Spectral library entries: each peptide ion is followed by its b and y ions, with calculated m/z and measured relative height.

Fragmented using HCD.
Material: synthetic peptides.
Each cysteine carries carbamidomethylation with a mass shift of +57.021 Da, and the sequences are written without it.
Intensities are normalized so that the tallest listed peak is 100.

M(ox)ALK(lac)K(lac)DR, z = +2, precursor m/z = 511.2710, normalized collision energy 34
	690.3781, 100 = y4
	803.4622, 77 = y5
	490.2620, 54 = y3
	874.4993, 29 = y6
	219.0798, 27 = b2
	332.1638, 20 = b3
	290.1459, 20 = y2
	175.1190, 20 = y1
	402.2347, 13 = y5 2+
	345.6927, 6 = y4 2+
	532.2800, 2 = b4
	437.7533, 1 = y6 2+

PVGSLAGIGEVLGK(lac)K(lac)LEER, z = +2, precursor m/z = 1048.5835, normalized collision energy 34
	175.1190, 100 = y1
	525.3031, 15 = b6
	254.1499, 15 = b3
	197.1284, 12 = b2
	341.1819, 11 = b4
	1401.7584, 9 = y11
	454.2660, 8 = b5
	746.4043, 6 = y5
	304.1616, 4 = y2

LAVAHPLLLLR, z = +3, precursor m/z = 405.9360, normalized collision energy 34
	724.5080, 100 = y6
	175.1190, 13 = y1
	514.3712, 10 = y4
	627.4552, 9 = y5
	932.6040, 6 = y8
	861.5669, 6 = y7
	362.7576, 6 = y6 2+
	185.1284, 5 = b2
	431.2871, 5 = y7 2+
	401.2871, 4 = y3
	288.2030, 2 = y2
	589.3456, 1 = b6

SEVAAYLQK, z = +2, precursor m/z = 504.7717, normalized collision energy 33
	217.0819, 100 = b2
	693.3930, 68 = y6
	792.4614, 47 = y7
	622.3559, 33 = y5
	275.1714, 21 = y2
	551.3188, 21 = y4
	388.2554, 19 = y3
	316.1503, 16 = b3
	147.1128, 14 = y1
	387.1874, 2 = b4
	458.2245, 1 = b5

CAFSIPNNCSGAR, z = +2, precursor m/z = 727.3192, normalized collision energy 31
	875.3788, 100 = y8
	232.0750, 27 = b2
	379.1435, 24 = b3
	1075.4949, 15 = y10
	1222.5634, 9 = y11
	438.1931, 8 = y8 2+
	988.4629, 7 = y9
	466.1755, 7 = b4
	175.1190, 6 = y1
	778.3260, 2 = y7
	303.1775, 2 = y3
	390.2096, 2 = y4
	550.2402, 2 = y5
	664.2831, 2 = y6
	579.2595, 1 = b5
	246.1561, 1 = y2
	494.7351, 1 = y9 2+
	1293.6005, 1 = y12
	676.3123, 1 = b6

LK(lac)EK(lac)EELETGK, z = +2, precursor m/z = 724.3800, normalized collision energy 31
	1134.5525, 100 = y9
	314.2074, 89 = b2
	305.1819, 65 = y3
	805.3938, 49 = y7
	1005.5099, 48 = y8
	676.3512, 32 = y6
	434.2245, 31 = y4
	204.1343, 31 = y2
	443.2500, 31 = b3
	547.3086, 30 = y5
	667.8380, 27 = y10 2+
	147.1128, 23 = y1
	901.4513, 17 = b6
	643.3661, 7 = b4
	1334.6686, 6 = y10
	772.4087, 3 = b5
	1143.5780, 2 = b8
	572.2926, 2 = b8 2+
	503.2586, 2 = y8 2+
	1301.6471, 1 = b10
	403.2005, 1 = y7 2+
	1014.5353, 1 = b7

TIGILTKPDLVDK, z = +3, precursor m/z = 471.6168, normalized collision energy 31
	147.1128, 100 = y1
	215.1390, 31 = b2
	599.8557, 23 = y11 2+
	571.3450, 21 = y10 2+
	686.3719, 15 = y6
	514.8030, 12 = y9 2+
	262.1397, 12 = y2
	1028.5986, 9 = y9
	915.5146, 7 = y8
	474.2922, 6 = y4
	458.2609, 5 = y8 2+
	814.4669, 4 = y7
	407.7371, 4 = y7 2+
	656.3978, 3 = y12 2+
	361.2082, 2 = y3
	470.2791, 1 = b9 2+